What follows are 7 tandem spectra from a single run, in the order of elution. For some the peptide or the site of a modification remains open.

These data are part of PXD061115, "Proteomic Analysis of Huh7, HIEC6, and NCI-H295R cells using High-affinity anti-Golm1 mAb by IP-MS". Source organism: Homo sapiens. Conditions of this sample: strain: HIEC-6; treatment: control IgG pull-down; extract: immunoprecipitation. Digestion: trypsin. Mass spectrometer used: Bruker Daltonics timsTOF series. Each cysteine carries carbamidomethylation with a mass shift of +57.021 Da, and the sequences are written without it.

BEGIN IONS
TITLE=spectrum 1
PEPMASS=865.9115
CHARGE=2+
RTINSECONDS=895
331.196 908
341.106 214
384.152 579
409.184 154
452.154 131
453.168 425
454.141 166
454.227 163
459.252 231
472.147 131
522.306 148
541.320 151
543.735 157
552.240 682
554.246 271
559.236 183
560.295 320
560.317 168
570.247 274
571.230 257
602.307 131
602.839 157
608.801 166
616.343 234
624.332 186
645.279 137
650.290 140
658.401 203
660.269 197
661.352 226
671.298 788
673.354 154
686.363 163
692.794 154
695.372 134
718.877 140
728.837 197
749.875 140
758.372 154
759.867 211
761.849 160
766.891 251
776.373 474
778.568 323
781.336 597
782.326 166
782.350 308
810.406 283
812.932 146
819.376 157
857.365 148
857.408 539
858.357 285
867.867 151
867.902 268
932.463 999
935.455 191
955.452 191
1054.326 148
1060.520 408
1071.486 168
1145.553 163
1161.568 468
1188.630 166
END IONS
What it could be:
1) [Delta:H(2)C(2)]-ADGNSVTQGVDTTQPSK: 0.90
Cleavages seen: 10 of 16 | Observed mass: 1729.808 Da
Peak labels: y3+ at 331.20 | b4+ at 384.15 | b5-H2O+ at 453.17 | y4+ at 459.25 | b6-H2O+ at 552.24 | y5+ at 560.30 | b6+ at 570.25 | y6+ at 661.35 | b7+ at 671.30 | y7-H2O+ at 758.37 | y15++ at 759.87 | y7+ at 776.37 | b8-H2O+ at 781.34 | b8-NH3+ at 782.33 | parent-NH3++ at 857.41 | y9+ at 932.46 | b10+ at 955.45 | y10+ at 1060.52 | y11+ at 1161.57

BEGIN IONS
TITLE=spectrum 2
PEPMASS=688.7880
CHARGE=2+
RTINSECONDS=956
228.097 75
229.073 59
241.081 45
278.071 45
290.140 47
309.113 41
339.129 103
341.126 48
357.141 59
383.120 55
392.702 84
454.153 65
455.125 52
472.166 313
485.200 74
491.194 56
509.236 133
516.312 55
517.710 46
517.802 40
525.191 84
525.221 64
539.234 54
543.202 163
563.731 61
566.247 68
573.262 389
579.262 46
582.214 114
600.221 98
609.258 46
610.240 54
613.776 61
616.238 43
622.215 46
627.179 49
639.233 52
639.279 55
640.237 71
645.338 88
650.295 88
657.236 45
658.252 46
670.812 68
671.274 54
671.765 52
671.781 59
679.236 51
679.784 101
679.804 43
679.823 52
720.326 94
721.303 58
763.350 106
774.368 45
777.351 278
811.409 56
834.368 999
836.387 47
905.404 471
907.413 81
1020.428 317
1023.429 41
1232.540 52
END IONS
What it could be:
1) [Delta:H(2)C(2)]-DSQDAGGFGPEDR: 0.55
Observed mass: 1375.561 Da
Peak labels: y2+ at 290.14 | b3-H2O+ at 339.13 | b3+ at 357.14 | b4-H2O+ at 454.15 | b4+ at 472.17 | b5-H2O+ at 525.19 | b5+ at 543.20 | y11-NH3++ at 566.25 | y5+ at 573.26 | b6-H2O+ at 582.21 | b6+ at 600.22 | y12-H2O++ at 609.26 | b7-H2O+ at 639.23 | b7+ at 657.24 | parent-H2O++ at 679.78 | y6+ at 720.33 | y7+ at 777.35 | y8+ at 834.37 | y9+ at 905.40 | y10+ at 1020.43

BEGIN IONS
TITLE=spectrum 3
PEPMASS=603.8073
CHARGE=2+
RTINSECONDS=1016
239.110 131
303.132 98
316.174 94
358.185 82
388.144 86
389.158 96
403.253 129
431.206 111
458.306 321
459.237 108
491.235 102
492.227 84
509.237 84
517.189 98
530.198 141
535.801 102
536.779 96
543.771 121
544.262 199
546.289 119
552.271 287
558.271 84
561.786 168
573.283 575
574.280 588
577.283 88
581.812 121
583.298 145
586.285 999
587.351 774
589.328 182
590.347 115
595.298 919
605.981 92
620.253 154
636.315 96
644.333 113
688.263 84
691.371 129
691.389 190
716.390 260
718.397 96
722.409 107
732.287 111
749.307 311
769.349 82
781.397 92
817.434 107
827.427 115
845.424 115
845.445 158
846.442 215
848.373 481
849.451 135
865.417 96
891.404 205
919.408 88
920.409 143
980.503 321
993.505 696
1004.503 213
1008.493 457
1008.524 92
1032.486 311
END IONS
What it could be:
1) [Acetyl]-RYEEEVALR: 0.80
Observed mass: 1205.600 Da
Peak labels: y4+ at 458.31 | y5+ at 587.35 | parent-NH3++ at 595.30 | y6+ at 716.39 | b5+ at 749.31 | y7-H2O+ at 827.43 | b6+ at 848.37 | b7+ at 919.41 | a8+ at 1004.50 | y8+ at 1008.49 | b8+ at 1032.49

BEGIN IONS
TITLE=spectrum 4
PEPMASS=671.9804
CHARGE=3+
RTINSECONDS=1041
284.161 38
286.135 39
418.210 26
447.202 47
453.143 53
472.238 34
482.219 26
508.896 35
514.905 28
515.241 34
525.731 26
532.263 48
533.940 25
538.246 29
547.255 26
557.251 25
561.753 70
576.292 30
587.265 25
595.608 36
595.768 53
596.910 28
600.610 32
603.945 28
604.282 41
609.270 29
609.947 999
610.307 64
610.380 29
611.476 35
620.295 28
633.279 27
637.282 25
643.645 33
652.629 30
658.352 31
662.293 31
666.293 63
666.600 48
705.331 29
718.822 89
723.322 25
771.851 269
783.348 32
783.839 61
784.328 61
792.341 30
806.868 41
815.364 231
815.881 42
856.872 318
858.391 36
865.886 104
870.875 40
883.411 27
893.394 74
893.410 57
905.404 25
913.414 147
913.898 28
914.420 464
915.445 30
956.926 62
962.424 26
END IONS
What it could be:
1) SVPTSPATTICSSDKFCR: 0.90
Cleavages seen: 8 of 17 | Observed mass: 2012.919 Da
Peak labels: b3+ at 284.16 | b5+ at 472.24 | y3+ at 482.22 | y16+++ at 609.95 | y4+ at 610.31 | y10++ at 637.28 | parent-NH3+++ at 666.29 | y12++ at 723.32 | y13++ at 771.85 | y14-NH3++ at 806.87 | y14++ at 815.36 | y15-H2O++ at 856.87 | y15++ at 865.89 | y16-H2O++ at 905.40 | y16++ at 914.42

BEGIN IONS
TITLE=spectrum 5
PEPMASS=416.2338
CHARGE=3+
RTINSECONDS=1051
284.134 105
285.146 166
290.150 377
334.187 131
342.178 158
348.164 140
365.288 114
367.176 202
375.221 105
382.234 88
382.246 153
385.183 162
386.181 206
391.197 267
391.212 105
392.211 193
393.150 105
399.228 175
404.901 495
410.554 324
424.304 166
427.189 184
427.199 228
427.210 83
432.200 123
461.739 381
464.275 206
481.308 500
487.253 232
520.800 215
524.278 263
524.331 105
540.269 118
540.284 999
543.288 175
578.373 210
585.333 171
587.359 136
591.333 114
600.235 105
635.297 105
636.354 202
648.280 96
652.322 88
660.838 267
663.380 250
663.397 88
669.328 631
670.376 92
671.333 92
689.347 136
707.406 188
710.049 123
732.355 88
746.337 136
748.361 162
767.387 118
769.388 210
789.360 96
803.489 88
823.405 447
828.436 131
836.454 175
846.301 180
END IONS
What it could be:
1) [Delta:H(2)C(2)]-KGLVGPELHDR: 0.70
Observed mass: 1245.680 Da
Peak labels: y2+ at 290.15 | parent-NH3+++ at 410.55 | y3+ at 427.21 | y8++ at 461.74 | b5+ at 481.31 | y4+ at 540.28 | b6+ at 578.37 | y5+ at 669.33 | b7+ at 707.41 | y6-H2O+ at 748.36 | y7+ at 823.41

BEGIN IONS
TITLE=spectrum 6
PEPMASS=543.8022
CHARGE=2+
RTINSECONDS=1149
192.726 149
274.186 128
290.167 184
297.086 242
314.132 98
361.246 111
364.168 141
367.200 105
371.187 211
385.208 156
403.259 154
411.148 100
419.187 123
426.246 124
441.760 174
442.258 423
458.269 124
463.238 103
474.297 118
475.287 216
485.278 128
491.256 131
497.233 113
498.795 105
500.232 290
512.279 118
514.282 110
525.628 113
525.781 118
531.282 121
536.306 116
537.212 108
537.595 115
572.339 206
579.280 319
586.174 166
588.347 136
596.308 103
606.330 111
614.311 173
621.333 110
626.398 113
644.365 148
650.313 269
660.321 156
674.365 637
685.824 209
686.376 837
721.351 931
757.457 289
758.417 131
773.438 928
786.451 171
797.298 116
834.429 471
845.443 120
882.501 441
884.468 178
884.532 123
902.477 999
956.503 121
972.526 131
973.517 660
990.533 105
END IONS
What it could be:
1) LAEVEAALE[Methyl]K: 0.85
Cleavages seen: 7 of 9 | From protein: Plectin (PLEC, Q15149) | Observed mass: 1085.590 Da
Peak labels: y2+ at 290.17 | internal EAAL at 385.21 | y3+ at 403.26 | y4+ at 474.30 | y6+ at 674.37 | y7+ at 773.44 | y8-H2O+ at 884.47 | y8+ at 902.48 | y9-NH3+ at 956.50 | y9+ at 973.52

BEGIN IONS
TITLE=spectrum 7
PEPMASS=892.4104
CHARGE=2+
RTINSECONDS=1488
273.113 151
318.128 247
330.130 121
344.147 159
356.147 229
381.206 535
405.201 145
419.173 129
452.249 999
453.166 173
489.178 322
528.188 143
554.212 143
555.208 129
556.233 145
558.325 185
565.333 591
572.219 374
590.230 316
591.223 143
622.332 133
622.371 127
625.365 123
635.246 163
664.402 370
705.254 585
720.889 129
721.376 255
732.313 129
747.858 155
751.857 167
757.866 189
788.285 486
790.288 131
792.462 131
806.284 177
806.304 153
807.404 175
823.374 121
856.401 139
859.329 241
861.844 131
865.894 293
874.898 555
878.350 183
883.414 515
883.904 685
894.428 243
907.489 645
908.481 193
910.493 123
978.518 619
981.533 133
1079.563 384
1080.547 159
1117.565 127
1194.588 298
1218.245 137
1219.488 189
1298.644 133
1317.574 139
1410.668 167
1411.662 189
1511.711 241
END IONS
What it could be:
1) [Acetyl]-ETTDTDTADQVIASFK: 0.90
Cleavages seen: 12 of 15 | From protein: Alpha-actinin-4 (ACTN4, O43707) | Observed mass: 1782.806 Da
Peak labels: b2+ at 273.11 | internal TTD at 318.13 | b3-H2O+ at 356.15 | y3+ at 381.21 | internal TTDT at 419.17 | y4+ at 452.25 | b4+ at 489.18 | y5+ at 565.33 | b5-H2O+ at 572.22 | b5+ at 590.23 | y6+ at 664.40 | b6+ at 705.25 | y14-NH3++ at 747.86 | b7-H2O+ at 788.29 | y7+ at 792.46 | b7+ at 806.30 | b8-H2O+ at 859.33 | parent-H2O++ at 883.41 | parent-NH3++ at 883.90 | y8+ at 907.49 | y9+ at 978.52 | y10+ at 1079.56 | y11+ at 1194.59 | b11+ at 1219.49 | y13+ at 1410.67 | y13+ isotope at 1411.66 | y14+ at 1511.71